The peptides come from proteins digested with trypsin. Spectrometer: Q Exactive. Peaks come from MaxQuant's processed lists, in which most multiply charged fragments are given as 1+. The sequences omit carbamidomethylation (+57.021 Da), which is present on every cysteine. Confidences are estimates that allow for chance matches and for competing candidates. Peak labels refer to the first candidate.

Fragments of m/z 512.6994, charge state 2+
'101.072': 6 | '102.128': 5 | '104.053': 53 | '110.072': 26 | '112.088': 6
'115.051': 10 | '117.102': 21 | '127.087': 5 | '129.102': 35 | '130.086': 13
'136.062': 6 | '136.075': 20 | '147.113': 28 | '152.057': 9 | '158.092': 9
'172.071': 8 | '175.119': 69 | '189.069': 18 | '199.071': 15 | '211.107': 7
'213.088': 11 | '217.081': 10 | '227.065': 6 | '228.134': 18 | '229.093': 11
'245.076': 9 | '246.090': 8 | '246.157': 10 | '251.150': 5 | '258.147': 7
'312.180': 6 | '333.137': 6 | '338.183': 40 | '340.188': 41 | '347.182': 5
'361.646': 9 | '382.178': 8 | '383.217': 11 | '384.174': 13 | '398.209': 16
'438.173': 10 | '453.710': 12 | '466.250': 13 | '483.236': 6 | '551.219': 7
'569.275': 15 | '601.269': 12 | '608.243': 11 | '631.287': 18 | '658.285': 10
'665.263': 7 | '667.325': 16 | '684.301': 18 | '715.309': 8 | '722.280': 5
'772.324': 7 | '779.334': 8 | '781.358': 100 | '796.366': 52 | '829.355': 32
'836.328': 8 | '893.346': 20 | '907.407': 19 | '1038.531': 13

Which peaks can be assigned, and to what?
y1 +R at 175.119, y5 at 551.219, y6 +G at 608.243, y7 +G at 665.263, y7^2 at 333.137, y8 +G at 722.280, y8^2 at 361.646, y10 +GG at 836.328, y11 +G at 893.346, b2 +MG at 189.069, b3 +G at 246.090, y1-NH3 at 158.092, y7-CH4SO at 601.269, y8-CH4SO at 658.285, y9-CH4SO at 715.309, y10-CH4SO at 772.324, y11-CH4SO at 829.355, y11-H2O^2 at 438.173, GGG internal at 172.071, GGGG internal at 229.093, imm. M at 104.053, imm. R-NH3 at 112.088

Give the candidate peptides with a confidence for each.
{"MGGGGGGGGM(ox)DR": "99%"}

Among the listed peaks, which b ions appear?
b2 and b3.

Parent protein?
Heterogeneous nuclear ribonucleoprotein M (hnrnpm, F1R2E0), residues 462 to 473.

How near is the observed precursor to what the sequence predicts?
The calculated m/z comes out at 512.7004, for an error of -1.9 ppm.